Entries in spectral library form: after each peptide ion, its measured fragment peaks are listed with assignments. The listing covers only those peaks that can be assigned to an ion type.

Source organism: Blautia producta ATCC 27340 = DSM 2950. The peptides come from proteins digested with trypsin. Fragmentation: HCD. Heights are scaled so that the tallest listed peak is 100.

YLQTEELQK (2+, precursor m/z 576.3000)
101.071 / 15 Imm-Q
102.055 / 19 Imm-E
129.102 / 35 y1-H2O
136.075 / 100 Imm-Y
147.112 / 19 y1
213.086 / 10 internal TE-H2O
230.112 / 23 internal QT
231.096 / 9 internal TE
242.150 / 10 internal LQ
249.159 / 90 a2
258.143 / 11 y2-NH3
275.169 / 9 y2
277.153 / 12 b2
388.254 / 11 y3
429.219 / 22 y7-H2O 2+
429.716 / 7 y7-NH3 2+
646.344 / 8 y5
747.385 / 40 y6
857.426 / 12 y7-H2O
858.414 / 44 y7-NH3
875.443 / 40 y7
988.531 / 16 y8
Estimated confidence: 99%